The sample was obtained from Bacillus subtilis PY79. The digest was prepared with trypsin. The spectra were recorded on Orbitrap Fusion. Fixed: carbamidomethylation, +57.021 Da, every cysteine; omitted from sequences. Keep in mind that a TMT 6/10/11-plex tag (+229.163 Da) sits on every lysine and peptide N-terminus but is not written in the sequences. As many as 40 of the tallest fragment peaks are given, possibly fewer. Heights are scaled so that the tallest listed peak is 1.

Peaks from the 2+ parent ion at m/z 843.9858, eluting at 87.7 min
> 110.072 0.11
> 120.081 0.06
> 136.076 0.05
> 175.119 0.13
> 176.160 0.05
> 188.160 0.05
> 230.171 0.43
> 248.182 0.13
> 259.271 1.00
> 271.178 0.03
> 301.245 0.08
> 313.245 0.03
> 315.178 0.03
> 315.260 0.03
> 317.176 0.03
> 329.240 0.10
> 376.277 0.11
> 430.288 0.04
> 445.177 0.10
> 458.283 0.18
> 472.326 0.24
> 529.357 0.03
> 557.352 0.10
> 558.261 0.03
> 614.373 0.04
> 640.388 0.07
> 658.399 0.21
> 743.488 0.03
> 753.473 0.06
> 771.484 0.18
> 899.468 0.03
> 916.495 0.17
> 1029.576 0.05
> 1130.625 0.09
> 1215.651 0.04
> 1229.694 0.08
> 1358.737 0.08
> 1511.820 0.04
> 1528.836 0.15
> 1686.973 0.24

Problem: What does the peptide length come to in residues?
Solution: The peptide is 13 residues long.

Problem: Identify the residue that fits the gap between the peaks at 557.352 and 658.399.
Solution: That is a gap of 101.047, so it matches threonine (T) (residue mass 101.048).

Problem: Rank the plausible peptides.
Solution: VEVTIPMTDLALR
Reliability: 0.99

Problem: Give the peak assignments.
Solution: y1 at 175.119 | intact tag at 230.171 | y2-NH3 at 271.178 | a1 at 301.245 | b1 at 329.240 | a2 at 430.288 | internal-PMTD at 445.177 | b2 at 458.283 | y4 at 472.326 | a3 at 529.357 | b3 at 557.352 | internal-PMTDL at 558.261 | b4-H2O at 640.388 | b4 at 658.399 | a5 at 743.488 | b5-H2O at 753.473 | b5 at 771.484 | y8-NH3 at 899.468 | y8 at 916.495 | y9 at 1029.576 | y10 at 1130.625 | b9 at 1215.651 | y11 at 1229.694 | y12 at 1358.737 | parent at 1686.973

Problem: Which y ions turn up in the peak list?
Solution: y1, y4, y8, y9, y10, y11 and y12.

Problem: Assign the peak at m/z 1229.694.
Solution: The ion at m/z 1229.694 is y11, corresponding to the last 11 residues (VTIPMTDLALR), charge 1+.

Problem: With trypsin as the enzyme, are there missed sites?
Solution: No.

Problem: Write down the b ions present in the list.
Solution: b1, b2, b3, b4, b5 and b9.